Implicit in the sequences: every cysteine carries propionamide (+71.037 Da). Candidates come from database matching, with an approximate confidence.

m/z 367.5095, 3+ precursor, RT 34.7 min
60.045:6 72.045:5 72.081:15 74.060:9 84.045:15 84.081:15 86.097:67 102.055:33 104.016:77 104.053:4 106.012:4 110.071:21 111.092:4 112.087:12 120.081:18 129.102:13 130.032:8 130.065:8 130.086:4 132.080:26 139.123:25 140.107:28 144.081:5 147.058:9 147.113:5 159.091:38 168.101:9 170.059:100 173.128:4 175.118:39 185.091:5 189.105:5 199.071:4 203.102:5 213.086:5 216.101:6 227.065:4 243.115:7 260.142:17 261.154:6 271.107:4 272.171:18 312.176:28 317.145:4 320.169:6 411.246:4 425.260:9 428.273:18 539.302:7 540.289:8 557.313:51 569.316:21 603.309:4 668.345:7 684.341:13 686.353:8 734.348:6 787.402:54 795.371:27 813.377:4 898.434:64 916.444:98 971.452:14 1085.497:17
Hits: {"CIEDGSIHR": 0.90}
Mods: only the fixed ones
Chemical formula: C44H73N15O16S
Share of listed intensity explained: 27%
Backbone bonds with an ion: 6 of 8
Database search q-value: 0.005
Protein: Succinate dehydrogenase [ubiquinone] flavoprotein subunit, mitochondrial (SDHA, P31040)
Location: 238-246
Observed mass: 1099.507 Da
Peptide ends: one end was not made by the enzyme
Stretches of unproven order: C1-I2, G5-S6
Peak labels: 60.045 (immonium S), 84.045 (immonium E-H2O), 86.097 (immonium L/I), 102.055 (immonium E), 110.071 (immonium H), 112.087 (immonium R-NH3), 147.058 (a1), 175.118 (y1), 260.142 (a2), 312.176 (y2), 425.260 (y3), 569.316 (y5), 684.341 (y6), 795.371 (y7-H2O), 813.377 (y7)

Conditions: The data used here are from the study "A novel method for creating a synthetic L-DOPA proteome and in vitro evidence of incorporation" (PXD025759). The biological material was derived from Homo sapiens. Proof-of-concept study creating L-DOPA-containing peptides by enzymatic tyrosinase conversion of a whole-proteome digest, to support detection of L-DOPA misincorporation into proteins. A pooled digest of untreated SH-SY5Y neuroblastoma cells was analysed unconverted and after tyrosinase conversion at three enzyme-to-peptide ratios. Conditions of this sample: strain: SH-SY5Y; material: cell lysate tryptic digest (pooled, untreated cells); treatment: none (unconverted control digest); dose: none. Digestion enzyme: trypsin. Spectrometer: Q Exactive.